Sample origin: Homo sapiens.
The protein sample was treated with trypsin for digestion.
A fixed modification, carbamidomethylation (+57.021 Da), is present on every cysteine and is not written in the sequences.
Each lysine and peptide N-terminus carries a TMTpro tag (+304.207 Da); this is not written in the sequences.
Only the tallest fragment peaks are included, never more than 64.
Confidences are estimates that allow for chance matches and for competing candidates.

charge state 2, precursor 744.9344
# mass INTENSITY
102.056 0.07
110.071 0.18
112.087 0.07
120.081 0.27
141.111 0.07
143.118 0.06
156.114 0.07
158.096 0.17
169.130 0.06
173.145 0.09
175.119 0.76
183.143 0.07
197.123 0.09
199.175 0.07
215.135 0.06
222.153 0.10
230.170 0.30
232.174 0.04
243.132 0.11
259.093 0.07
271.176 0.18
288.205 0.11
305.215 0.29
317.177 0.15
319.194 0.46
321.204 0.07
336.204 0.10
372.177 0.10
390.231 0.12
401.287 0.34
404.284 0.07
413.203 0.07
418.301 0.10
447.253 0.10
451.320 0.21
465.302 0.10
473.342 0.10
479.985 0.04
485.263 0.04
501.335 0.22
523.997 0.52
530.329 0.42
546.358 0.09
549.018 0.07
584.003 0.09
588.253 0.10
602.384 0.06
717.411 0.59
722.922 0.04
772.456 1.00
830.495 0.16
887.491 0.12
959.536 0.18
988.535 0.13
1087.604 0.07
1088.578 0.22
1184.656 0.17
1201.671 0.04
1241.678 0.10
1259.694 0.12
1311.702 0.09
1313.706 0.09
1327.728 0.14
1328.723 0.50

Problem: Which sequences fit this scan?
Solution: PVTDIEEIIR [0.99]

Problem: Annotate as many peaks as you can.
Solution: {"102.056": "immonium E", "112.087": "immonium R-NH3", "175.119": "y1+", "243.132": "internal-IE", "259.093": "internal-EE", "271.176": "y2-NH3+", "288.205": "y2+", "305.215": "cleaved tag", "372.177": "internal-IEE", "401.287": "y3+", "473.342": "a2+", "485.263": "internal-IEEI", "501.335": "b2+", "530.329": "y4+", "602.384": "b3+", "717.411": "b4+", "772.456": "y6+", "830.495": "b5+", "887.491": "y7+", "959.536": "b6+", "988.535": "y8+", "1087.604": "y9+", "1088.578": "b7+", "1201.671": "b8+"}

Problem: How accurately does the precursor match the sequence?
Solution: By calculation the m/z is 744.9333, which means an error of +1.5 ppm.

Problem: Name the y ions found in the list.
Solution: y1, y2, y3, y4, y6, y7, y8 and y9.